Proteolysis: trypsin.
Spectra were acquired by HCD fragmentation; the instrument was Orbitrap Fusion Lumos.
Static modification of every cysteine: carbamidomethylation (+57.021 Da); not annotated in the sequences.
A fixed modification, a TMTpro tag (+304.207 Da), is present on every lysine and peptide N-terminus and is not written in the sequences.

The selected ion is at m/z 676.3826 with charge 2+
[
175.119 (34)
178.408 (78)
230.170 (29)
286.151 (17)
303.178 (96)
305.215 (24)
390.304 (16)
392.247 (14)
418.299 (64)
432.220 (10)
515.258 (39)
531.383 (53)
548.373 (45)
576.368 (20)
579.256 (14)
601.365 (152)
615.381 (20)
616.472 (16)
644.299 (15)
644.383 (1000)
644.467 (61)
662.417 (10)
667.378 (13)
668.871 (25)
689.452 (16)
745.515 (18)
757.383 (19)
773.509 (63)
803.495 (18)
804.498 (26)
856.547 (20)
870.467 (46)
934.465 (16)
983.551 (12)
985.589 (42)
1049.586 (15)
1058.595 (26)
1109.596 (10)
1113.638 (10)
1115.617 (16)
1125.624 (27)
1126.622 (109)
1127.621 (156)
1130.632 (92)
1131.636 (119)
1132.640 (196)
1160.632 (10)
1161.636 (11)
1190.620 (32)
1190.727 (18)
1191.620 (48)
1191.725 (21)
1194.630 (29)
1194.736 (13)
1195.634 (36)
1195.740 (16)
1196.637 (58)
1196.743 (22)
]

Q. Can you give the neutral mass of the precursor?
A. Neutral mass = 2 × (m/z − 1.00728) = 1350.751 Da.

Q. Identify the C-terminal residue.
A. Arginine, R.

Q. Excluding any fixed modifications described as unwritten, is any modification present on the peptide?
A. Yes, as follows: oxidation on M5.

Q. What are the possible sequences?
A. LLIEM[Oxidation]EQR
Posterior probability: 99%

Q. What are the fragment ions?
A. 175.119 y1, 286.151 y2-NH3, 303.178 y2, 305.215 cleaved tag, 390.304 a1, 418.299 b1, 432.220 y3, 515.258 y4-CH4SO, 531.383 b2, 579.256 y4, 616.472 a3, 644.299 y5-CH4SO, 644.383 precursor-CH4SO^2, 644.467 b3, 667.378 precursor-H2O^2, 745.515 a4, 757.383 y6-CH4SO, 773.509 b4, 856.547 b5-CH4SO, 870.467 y7-CH4SO, 934.465 y7, 985.589 b6-CH4SO, 1049.586 b6

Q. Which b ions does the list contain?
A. b1, b2, b3, b4 and b6.

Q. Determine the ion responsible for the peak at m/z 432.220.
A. The peak at m/z 432.220 comes from y3, that is, the last 3 residues (EQR), charge 1+.

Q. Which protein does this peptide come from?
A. Creatine kinase B-type (CKB, P12277), residues 359 to 366.

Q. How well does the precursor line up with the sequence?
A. Error in ppm: +0.3 (calculated m/z 676.3824).